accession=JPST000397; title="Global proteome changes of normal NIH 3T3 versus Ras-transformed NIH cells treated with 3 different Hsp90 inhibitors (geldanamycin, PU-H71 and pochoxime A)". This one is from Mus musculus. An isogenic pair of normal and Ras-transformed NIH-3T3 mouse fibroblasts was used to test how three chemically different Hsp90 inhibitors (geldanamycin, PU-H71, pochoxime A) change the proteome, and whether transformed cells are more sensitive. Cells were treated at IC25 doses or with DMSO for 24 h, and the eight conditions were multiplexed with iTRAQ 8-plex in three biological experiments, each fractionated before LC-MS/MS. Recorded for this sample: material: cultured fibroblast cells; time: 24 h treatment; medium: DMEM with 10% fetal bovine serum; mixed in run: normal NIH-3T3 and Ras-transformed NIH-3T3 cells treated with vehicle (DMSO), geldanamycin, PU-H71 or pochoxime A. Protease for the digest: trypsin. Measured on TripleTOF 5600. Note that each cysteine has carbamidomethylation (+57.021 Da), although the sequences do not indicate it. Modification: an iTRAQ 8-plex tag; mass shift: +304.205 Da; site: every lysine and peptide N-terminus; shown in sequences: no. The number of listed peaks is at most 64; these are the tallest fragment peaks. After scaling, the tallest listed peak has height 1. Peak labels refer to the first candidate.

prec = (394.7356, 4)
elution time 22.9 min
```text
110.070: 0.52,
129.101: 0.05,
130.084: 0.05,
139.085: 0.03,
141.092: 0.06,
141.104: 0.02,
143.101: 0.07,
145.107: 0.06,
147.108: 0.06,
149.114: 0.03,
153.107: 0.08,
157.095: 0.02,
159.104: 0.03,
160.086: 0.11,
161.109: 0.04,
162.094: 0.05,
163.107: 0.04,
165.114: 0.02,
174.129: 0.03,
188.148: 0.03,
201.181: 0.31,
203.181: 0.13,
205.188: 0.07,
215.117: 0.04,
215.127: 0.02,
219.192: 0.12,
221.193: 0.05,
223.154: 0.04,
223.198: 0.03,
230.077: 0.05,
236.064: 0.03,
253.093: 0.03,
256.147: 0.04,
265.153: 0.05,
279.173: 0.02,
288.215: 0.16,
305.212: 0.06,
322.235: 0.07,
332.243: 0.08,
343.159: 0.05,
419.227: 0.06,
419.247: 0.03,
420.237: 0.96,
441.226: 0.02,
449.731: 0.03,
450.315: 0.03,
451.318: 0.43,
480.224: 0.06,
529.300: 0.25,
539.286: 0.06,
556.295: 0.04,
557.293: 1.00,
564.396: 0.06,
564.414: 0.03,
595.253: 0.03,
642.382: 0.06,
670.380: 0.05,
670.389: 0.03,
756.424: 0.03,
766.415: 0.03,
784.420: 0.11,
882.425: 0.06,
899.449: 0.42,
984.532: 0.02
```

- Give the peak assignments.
  451.318 (y1 +K), 564.396 (y2 +I), 420.237 (b1 +D), 557.293 (b2 +H), 670.380 (b3 +I), 784.420 (b4 +N), 899.449 (b5 +D), 539.286 (b2-H2O), 766.415 (b4-H2O), 882.425 (b5-NH3), 441.226 (b5-H2O++), 529.300 (a2), 642.382 (a3), 756.424 (a4), 230.077 (int. ND), 343.159 (int. IND), 110.070 (immonium H), 305.212 (whole tag)

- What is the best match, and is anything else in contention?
    DHINDIIK, 0.99

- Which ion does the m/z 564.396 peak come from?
  m/z 564.396 is identified as y2, representing the last 2 residues (IK), charge 1+.

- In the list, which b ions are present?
  b1, b2, b3, b4 and b5.